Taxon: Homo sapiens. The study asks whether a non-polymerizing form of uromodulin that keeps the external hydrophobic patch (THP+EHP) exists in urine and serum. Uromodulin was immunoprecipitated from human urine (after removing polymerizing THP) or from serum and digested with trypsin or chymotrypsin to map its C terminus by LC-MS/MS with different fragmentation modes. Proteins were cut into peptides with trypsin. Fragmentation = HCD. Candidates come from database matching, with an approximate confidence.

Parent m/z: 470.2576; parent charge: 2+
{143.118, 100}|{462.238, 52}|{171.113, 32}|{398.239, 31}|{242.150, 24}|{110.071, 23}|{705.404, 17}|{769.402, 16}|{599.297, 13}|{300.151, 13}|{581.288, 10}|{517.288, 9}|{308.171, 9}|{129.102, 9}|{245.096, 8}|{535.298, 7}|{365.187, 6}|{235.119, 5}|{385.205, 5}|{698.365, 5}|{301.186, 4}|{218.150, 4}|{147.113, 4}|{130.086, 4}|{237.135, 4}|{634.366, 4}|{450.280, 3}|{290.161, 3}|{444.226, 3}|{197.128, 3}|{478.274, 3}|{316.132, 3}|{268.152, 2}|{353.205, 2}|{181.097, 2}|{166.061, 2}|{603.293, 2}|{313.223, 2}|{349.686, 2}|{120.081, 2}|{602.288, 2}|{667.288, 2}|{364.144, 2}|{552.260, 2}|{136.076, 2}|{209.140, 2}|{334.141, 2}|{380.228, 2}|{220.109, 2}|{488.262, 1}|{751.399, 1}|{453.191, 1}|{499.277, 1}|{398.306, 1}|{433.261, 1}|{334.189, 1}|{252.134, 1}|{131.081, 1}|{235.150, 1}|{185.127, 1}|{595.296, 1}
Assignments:
* 147.11 = y1
* 218.15 = y2
* 365.19 = y3
* 462.24 = y4
* 599.30 = y5
* 300.15 = y5(2+)
* 698.37 = y6
* 349.69 = y6(2+)
* 769.40 = y7
* 385.21 = y7(2+)
* 171.11 = b2
* 242.15 = b3
* 478.27 = b5
* 129.10 = y1-H2O
* 130.09 = y1-NH3
* 301.19 = y3-CH4SO
* 398.24 = y4-CH4SO
* 444.23 = y4-H2O
* 535.30 = y5-CH4SO
* 268.15 = y5-CH4SO(2+)
* 634.37 = y6-CH4SO
* 705.40 = y7-CH4SO
* 353.21 = y7-CH4SO(2+)
* 143.12 = a2
* 450.28 = a5
* 185.13 = internal IA
* 209.14 = internal VH-CO
* 235.12 = internal HP
* 237.14 = internal VH
* 245.10 = internal PM[Oxidation]
* 308.17 = internal AVH
* 316.13 = internal PM[Oxidation]A
* 334.19 = internal VHP
* 453.19 = internal HPM[Oxidation]A
* 110.07 = Imm-H
Match: GIAVHPM[Oxidation]AK, probability 99%
Elemental formula: C41H70N12O11S; Monoisotopic mass: 938.5008 Da; Precursor mass error: -0.1 ppm; Intensity explained: 87%; Cleavages seen: 7 of 8; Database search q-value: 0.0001; Taxon: Homo sapiens; Precursor neutral mass: 938.501 Da; Residues whose order the peaks leave open: G1-I2